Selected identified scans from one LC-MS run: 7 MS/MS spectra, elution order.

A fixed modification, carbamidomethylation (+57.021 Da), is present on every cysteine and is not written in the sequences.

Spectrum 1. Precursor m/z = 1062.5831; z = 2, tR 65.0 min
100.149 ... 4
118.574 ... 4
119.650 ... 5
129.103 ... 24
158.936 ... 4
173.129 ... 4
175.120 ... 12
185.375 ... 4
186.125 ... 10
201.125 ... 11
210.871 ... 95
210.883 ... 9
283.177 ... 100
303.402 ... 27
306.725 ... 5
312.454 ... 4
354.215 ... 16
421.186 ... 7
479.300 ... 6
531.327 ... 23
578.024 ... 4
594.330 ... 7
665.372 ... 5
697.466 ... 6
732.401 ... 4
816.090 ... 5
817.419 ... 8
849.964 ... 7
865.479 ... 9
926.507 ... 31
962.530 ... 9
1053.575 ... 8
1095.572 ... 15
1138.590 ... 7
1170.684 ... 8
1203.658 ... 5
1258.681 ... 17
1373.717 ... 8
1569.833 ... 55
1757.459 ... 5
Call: SLAPGKPVDAEIKNGDKVER isolated at M+1
Certainty: 0.90
Chemical formula: C91H155N27O31; Share of listed intensity explained: 53%; Taxon: Drosophila melanogaster
Labelled peaks: a2 = 173.129, y1 = 175.120, b2 = 201.125, internal-PGK = 283.177, internal-APGK = 354.215, internal-PGKPV = 479.300, y4 = 531.327, y10^2 = 594.330, y7 = 817.419, b9 = 865.479, y17^2 = 926.507, parent-NH3^2 = 1053.575, y11 = 1258.681, y12 = 1373.717, y14 = 1569.833

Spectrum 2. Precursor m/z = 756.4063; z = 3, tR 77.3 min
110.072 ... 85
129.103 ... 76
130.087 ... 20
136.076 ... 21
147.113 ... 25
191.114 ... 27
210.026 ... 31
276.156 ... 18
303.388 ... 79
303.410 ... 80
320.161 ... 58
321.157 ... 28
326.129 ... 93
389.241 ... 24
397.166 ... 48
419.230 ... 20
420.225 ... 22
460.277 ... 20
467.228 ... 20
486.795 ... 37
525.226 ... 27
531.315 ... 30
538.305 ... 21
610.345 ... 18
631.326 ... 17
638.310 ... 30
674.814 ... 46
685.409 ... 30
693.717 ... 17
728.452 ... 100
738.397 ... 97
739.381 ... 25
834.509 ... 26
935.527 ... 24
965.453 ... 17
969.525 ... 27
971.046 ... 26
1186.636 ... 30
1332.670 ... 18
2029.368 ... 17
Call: MGHAGAIISGGKGGANDKIAALEK isolated at M+1
Certainty: 0.90
Chemical formula: C96H164N30O31S; Share of listed intensity explained: 39%; Taxon: Drosophila melanogaster
Labelled peaks: immonium H = 110.072, y1-H2O = 129.103, y1-NH3 = 130.087, y1 = 147.113, y2 = 276.156, b3 = 326.129, y3 = 389.241, b4 = 397.166, y4 = 460.277, b6 = 525.226, y5 = 531.315, b7 = 638.310, y20^2 = 935.527, y21^2 = 971.046, y12 = 1186.636

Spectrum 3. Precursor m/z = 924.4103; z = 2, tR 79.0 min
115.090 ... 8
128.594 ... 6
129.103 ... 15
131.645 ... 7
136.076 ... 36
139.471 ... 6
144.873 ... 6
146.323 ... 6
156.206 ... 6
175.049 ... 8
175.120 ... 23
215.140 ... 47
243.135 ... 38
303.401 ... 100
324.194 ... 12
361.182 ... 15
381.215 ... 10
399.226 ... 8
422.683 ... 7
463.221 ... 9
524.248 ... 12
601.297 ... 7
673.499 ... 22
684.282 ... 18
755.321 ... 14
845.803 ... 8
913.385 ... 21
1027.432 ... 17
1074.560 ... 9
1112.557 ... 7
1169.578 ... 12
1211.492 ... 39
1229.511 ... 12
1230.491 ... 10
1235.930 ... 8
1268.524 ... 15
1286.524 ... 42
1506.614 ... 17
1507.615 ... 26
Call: EIVGYGW[Oxidation]NGTACYADR
Certainty: 0.90
Chemical formula: C80H114N22O27S; Mass error: +6.3 ppm; Share of listed intensity explained: 62%; Taxon: Drosophila melanogaster
Labelled peaks: immonium Y = 136.076, y1 = 175.120, a2 = 215.140, b2 = 243.135, b3-H2O = 324.194, y3 = 361.182, b4-H2O = 381.215, b4 = 399.226, y4 = 524.248, b6-H2O = 601.297, y5 = 684.282, y6 = 755.321, y8 = 913.385, y9 = 1027.432, y10-H2O = 1211.492, y10 = 1229.511, y11-H2O = 1268.524, y11 = 1286.524, y13 = 1506.614, y13 13C = 1507.615

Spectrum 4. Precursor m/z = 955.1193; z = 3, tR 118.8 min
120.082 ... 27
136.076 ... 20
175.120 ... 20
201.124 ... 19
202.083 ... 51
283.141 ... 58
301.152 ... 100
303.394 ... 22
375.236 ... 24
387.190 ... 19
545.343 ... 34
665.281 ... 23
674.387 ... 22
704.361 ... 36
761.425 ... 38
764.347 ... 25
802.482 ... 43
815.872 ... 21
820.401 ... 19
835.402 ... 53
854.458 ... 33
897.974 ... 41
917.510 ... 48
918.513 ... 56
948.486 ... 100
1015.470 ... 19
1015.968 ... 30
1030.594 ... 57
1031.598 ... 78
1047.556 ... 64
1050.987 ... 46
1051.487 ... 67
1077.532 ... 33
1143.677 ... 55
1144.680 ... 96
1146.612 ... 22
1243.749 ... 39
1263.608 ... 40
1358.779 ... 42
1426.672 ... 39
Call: NSVFTNVASTSDGGVYWEGMEKDQLK isolated at M+1
Certainty: 0.90
Chemical formula: C124H188N32O44S; Share of listed intensity explained: 39%; Taxon: Drosophila melanogaster
Labelled peaks: immonium F = 120.082, immonium Y = 136.076, b2 = 202.083, b3-H2O = 283.141, b3 = 301.152, y14^2 = 820.401, y8 = 948.486, y18^2 = 1015.470, y18^2 13C = 1015.968, y19^2 = 1050.987, y19^2 13C = 1051.487, y9 = 1077.532, y10 = 1263.608, y11 = 1426.672

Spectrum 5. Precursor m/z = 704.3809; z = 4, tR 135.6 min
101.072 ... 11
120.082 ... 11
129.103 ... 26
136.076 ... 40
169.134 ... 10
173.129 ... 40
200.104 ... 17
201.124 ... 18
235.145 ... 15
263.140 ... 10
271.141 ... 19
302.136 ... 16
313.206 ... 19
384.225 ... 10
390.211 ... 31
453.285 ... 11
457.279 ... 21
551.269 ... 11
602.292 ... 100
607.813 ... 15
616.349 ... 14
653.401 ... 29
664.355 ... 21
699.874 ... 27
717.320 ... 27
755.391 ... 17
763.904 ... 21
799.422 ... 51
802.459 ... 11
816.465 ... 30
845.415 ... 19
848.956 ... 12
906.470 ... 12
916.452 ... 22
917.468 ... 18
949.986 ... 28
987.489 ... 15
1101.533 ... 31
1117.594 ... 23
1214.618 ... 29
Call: TVKQPVYVSDVAQAIINAAKDPDSAGR isolated at M+1
Certainty: 0.99
Chemical formula: C122H201N35O41; Share of listed intensity explained: 88%
Labelled peaks: immonium Q = 101.072, immonium Y = 136.076, a2 = 173.129, internal-AQ = 200.104, b2 = 201.124, internal-VY-CO = 235.145, internal-VY = 263.140, internal-AQA = 271.141, internal-VSD = 302.136, internal-AQAI = 384.225, y4 = 390.211, internal-VKQP = 453.285, b4 = 457.279, y11^2 = 551.269, y6 = 602.292, y12^2 = 607.813, b6 = 653.401, y13^2 = 664.355, y14^2 = 699.874, y7 = 717.320, y15-NH3^2 = 755.391, y15^2 = 763.904, y16^2 = 799.422, b7 = 816.465, y8 = 845.415, y17^2 = 848.956, y18^2 = 906.470, y9 = 916.452, y19^2 = 949.986, y10 = 987.489, y11 = 1101.533, b10 = 1117.594, y12 = 1214.618

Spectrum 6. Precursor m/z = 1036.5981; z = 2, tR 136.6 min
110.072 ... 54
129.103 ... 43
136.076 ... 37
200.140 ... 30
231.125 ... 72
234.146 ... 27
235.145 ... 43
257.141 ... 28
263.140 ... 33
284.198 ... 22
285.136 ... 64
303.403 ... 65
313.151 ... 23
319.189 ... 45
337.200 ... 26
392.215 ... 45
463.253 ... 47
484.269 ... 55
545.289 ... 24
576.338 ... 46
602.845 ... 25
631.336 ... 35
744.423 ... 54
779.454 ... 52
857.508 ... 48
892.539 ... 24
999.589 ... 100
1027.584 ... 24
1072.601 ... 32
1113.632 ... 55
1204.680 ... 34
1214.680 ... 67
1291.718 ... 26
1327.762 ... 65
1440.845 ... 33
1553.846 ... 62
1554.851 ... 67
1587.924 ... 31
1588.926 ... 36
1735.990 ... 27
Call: AKHFFLLTNPLNVLASASK isolated at M+1
Certainty: 0.99
Chemical formula: C97H155N25O25; Share of listed intensity explained: 67%; Taxon: Drosophila melanogaster
Labelled peaks: immonium H = 110.072, y1-H2O = 129.103, b2 = 200.140, y2 = 234.146, internal-HF-CO = 257.141, internal-VLA = 284.198, internal-HF = 285.136, internal-TNP = 313.151, b3-H2O = 319.189, b3 = 337.200, y4 = 392.215, y5 = 463.253, b4 = 484.269, internal-HFFL = 545.289, y6 = 576.338, b5 = 631.336, b6 = 744.423, b7 = 857.508, y10 = 999.589, parent-NH3^2 = 1027.584, b9 = 1072.601, y11 = 1113.632, y12 = 1214.680, y13 = 1327.762, y14 = 1440.845, y15 = 1587.924, y15 13C = 1588.926

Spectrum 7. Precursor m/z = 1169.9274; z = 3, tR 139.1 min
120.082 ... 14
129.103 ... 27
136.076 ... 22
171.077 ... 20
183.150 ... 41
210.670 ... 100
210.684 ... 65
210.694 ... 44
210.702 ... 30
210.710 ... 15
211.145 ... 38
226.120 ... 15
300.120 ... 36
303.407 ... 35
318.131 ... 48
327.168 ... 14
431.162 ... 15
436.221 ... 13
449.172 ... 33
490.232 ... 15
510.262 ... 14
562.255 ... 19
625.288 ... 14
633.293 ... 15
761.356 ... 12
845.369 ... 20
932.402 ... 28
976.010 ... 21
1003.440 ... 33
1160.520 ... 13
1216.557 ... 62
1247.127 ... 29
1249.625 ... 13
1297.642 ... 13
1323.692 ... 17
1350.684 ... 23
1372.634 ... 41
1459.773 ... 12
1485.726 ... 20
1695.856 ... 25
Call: STEMIAQMYQLTDGKIPIIGVGGVASGYDAYEK isolated at M+2
Certainty: 0.90
Chemical formula: C155H245N37O51S2; Share of listed intensity explained: 56%; Taxon: Drosophila melanogaster
Labelled peaks: y1-H2O = 129.103, immonium Y = 136.076, b2-H2O = 171.077, internal-IP-CO = 183.150, internal-IP = 211.145, b3-H2O = 300.120, b3 = 318.131, b4-H2O = 431.162, b4 = 449.172, y4 = 510.262, b5 = 562.255, y5 = 625.288, b6 = 633.293, b7 = 761.356, y7 = 845.369, y8 = 932.402, y9 = 1003.440, y12 = 1216.557, b27-H2O^2 = 1350.684, y14 = 1372.634, y15 = 1485.726, y17 = 1695.856

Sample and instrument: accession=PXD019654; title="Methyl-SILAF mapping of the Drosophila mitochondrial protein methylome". Biological source: Drosophila melanogaster. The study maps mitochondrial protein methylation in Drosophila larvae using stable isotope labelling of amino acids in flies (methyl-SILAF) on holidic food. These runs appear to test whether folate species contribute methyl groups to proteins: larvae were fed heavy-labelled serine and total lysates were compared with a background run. Cleaved with trypsin. Fragmentation: HCD.